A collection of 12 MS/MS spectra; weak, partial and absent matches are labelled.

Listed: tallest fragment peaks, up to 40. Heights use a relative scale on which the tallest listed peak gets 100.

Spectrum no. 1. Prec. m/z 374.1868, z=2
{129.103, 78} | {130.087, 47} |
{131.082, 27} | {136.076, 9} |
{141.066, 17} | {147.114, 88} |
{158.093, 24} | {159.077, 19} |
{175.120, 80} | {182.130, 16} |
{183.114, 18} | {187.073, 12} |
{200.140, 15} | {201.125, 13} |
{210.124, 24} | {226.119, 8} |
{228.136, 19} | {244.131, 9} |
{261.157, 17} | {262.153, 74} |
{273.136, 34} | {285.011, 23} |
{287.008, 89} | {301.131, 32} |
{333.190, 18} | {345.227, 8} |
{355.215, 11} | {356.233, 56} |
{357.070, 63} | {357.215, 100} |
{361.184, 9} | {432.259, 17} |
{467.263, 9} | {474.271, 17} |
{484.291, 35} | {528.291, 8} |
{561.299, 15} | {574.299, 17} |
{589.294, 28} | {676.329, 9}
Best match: ADEVSAR
Certainty: 85%
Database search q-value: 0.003
Labelled peaks:
ion	m/z
y1-17	158.093
a2	159.077
y1	175.120
b2	187.073
y3	333.190
y4	432.259
y5	561.299
y6	676.329

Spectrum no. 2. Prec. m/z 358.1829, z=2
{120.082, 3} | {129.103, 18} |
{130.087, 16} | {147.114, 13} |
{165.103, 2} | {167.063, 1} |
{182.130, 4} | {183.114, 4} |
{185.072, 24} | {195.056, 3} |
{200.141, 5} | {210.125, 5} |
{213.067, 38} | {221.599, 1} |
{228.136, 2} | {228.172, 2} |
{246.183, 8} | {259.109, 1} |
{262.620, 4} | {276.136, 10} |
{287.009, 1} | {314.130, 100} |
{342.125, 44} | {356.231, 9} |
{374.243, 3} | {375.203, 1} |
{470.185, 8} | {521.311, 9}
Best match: unidentified

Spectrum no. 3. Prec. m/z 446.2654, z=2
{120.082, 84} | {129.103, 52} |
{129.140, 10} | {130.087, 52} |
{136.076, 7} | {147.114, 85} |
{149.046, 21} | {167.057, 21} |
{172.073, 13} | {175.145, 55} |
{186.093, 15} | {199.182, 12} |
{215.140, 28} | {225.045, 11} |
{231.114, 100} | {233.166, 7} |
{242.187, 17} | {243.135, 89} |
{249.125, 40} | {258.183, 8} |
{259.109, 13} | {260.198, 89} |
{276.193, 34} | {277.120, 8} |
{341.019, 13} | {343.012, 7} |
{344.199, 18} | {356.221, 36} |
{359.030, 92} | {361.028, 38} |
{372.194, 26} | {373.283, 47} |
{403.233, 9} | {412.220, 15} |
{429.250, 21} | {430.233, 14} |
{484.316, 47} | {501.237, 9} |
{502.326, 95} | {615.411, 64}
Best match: EFIEILK
Certainty: 90%
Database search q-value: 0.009
Labelled peaks:
ion	m/z
immonium F	120.082
y1-18	129.103
y1-17	130.087
y1	147.114
internal IE-28	215.140
y2-18	242.187
internal IE	243.135
a2	249.125
b2-18	259.109
y2	260.198
b2	277.120
internal IEI	356.221
b3-18	372.194
y3	373.283
y4-18	484.316
b4-18	501.237
y4	502.326
y5	615.411

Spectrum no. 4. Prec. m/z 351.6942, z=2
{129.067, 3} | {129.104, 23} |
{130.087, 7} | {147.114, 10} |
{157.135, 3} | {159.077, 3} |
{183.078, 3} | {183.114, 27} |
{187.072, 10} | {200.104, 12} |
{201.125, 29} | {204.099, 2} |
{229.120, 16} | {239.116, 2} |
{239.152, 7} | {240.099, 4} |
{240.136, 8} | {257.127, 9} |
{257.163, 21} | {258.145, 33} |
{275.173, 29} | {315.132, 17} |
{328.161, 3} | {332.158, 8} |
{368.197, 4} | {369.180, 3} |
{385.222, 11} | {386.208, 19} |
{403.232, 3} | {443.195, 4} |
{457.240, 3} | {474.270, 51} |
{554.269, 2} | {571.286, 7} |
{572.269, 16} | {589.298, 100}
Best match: unknown

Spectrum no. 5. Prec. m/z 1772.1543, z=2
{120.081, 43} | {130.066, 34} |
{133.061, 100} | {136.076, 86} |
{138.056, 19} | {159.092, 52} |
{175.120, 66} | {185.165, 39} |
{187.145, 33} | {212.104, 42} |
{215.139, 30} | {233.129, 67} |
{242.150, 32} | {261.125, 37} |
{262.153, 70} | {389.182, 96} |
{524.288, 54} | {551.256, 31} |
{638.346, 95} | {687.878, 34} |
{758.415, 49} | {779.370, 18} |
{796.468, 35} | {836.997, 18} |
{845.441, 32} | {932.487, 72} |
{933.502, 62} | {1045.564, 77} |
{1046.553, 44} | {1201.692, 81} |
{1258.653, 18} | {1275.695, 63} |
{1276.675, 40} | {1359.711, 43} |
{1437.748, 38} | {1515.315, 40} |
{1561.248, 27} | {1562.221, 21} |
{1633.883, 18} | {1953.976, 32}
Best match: no confident match

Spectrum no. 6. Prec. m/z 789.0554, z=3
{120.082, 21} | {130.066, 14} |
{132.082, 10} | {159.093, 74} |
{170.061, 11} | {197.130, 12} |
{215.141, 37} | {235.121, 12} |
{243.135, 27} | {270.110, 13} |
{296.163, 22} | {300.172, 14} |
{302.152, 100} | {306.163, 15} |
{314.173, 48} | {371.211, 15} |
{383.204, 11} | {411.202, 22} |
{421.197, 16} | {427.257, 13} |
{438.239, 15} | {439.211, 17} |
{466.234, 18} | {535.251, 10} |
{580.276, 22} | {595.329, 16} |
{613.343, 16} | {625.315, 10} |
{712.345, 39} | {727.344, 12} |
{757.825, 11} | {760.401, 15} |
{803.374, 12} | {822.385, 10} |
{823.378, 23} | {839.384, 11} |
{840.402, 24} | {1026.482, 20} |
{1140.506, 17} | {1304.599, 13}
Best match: unassigned

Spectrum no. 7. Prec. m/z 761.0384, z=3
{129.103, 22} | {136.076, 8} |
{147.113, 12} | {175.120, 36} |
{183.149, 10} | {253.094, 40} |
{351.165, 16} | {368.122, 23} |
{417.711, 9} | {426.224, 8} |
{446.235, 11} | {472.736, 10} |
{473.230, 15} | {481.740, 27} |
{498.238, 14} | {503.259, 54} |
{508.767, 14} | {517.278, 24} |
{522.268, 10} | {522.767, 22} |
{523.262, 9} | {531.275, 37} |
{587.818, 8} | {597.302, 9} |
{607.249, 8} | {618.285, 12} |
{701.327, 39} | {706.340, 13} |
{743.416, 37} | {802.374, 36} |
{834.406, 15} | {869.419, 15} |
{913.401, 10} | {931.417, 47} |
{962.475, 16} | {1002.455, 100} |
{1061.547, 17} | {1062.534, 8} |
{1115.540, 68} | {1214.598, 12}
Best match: no confident match

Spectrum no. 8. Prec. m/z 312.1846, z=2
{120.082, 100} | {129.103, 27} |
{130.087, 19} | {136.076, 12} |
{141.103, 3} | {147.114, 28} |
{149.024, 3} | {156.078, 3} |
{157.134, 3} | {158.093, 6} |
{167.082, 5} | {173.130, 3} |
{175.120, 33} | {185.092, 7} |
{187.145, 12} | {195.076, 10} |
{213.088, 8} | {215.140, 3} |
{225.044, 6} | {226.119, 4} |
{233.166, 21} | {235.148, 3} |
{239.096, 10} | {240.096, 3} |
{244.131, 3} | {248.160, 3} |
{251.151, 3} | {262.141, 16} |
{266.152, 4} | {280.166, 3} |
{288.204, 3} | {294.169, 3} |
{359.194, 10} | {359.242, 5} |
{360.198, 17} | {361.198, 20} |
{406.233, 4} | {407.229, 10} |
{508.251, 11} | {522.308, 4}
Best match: no reliable match

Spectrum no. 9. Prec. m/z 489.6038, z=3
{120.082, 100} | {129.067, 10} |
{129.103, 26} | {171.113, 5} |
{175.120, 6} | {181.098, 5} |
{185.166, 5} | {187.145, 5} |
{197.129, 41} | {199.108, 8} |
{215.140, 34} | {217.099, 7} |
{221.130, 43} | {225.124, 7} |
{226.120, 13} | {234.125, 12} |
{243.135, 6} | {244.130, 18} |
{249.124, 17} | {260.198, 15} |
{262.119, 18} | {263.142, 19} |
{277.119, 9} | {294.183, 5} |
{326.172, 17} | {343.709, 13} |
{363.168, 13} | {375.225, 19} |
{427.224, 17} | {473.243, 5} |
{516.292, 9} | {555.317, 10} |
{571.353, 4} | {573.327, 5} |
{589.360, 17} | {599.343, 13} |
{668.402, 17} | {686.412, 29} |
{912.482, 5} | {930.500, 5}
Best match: none found

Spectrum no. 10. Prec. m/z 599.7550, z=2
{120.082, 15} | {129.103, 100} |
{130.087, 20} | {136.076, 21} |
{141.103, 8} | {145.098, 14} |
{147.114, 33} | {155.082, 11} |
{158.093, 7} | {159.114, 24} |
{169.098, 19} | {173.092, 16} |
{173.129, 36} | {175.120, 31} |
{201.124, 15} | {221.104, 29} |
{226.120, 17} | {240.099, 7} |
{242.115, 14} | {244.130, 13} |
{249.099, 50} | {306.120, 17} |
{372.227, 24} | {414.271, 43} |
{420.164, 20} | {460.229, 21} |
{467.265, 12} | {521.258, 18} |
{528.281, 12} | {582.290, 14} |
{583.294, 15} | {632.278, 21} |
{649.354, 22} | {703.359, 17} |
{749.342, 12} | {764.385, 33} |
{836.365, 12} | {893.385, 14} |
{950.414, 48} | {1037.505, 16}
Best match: no peptide assigned

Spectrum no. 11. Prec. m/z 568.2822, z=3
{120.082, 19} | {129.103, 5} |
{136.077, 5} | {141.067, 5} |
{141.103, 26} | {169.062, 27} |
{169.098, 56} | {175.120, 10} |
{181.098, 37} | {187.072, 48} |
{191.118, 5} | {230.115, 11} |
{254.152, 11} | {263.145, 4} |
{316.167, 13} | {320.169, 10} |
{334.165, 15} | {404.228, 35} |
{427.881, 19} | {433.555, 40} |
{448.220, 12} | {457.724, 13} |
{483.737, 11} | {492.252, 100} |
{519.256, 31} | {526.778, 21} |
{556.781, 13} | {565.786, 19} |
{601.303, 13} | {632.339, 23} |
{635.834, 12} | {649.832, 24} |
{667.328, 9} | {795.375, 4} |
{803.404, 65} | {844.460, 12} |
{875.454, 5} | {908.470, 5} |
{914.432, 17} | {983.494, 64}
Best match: none found

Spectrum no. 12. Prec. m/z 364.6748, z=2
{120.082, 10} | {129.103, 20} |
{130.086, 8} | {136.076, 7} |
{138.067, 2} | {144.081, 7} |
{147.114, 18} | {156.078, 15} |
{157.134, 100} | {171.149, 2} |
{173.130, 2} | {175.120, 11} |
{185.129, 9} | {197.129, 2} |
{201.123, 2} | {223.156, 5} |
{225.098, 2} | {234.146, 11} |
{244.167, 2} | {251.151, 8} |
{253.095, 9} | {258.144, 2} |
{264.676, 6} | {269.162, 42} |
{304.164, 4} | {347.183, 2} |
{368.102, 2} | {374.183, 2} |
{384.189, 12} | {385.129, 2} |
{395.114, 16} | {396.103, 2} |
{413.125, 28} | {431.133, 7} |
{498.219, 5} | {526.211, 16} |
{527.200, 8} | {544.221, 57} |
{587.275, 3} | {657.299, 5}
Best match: unidentified

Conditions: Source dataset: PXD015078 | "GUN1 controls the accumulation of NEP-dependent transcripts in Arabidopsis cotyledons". Sample species: Arabidopsis thaliana. The protease here was trypsin. The peptides were measured on Q Exactive.